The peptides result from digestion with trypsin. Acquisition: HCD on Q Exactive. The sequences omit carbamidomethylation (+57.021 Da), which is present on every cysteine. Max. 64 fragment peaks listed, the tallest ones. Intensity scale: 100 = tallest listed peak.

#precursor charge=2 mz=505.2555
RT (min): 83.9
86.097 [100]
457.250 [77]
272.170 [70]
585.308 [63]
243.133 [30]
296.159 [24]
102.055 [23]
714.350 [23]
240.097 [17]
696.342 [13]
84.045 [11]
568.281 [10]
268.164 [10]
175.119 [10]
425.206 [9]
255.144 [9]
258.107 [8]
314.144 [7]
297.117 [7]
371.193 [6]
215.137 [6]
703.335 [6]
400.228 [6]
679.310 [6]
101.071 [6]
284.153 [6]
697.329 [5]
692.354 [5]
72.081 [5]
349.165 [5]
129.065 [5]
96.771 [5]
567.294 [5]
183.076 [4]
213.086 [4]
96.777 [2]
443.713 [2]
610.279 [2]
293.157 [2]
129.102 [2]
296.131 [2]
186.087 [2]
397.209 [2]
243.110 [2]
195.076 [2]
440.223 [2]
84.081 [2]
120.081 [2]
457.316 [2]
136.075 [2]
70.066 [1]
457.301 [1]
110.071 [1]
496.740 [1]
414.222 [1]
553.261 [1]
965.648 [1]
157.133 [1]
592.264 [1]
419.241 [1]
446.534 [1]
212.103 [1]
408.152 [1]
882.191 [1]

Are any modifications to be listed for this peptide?
Yes, the peptide carries cyclisation to pyroglutamate on the N-terminus.

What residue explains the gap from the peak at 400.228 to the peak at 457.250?
A difference of 57.022 is observed; it matches glycine (G), residue mass 57.021.

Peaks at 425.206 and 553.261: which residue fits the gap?
The difference is 128.055, which corresponds to glutamine (Q), residue mass 128.059.

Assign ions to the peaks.
mz,ion
175.12,y1
272.17,y2
400.23,y3
457.25,y4
585.31,y5
293.16,y5 2+
714.35,y6
414.22,y7 2+
183.08,b2
296.16,b3
425.21,b4
553.26,b5
610.28,b6
255.14,y2-NH3
440.22,y4-NH3
568.28,y5-NH3
696.34,y6-H2O
697.33,y6-NH3
349.17,y6-NH3 2+
84.05,a1
268.16,a3
397.21,a4
496.74,precursor-NH3 2+
186.09,int. QG
215.14,int. LE-CO
240.10,int. EQ-H2O
243.13,int. LE
258.11,int. EQ
314.14,int. QGQ
371.19,int. LEQ
70.07,imm. P
86.10,imm. L/I
101.07,imm. Q
102.06,imm. E

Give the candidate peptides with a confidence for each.
[-17.0265]-QALEQGQPR - 0.99

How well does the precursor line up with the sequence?
Theoretical m/z = 505.2567, thus error = -2.4 ppm.

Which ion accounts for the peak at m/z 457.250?
The ion y4 accounts for m/z 457.250: the last 4 residues (GQPR), charge 1+.

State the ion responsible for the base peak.
For m/z 86.097, the assignment is imm. L/I: the immonium ion of leucine or isoleucine.

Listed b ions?
b2, b3, b4, b5 and b6.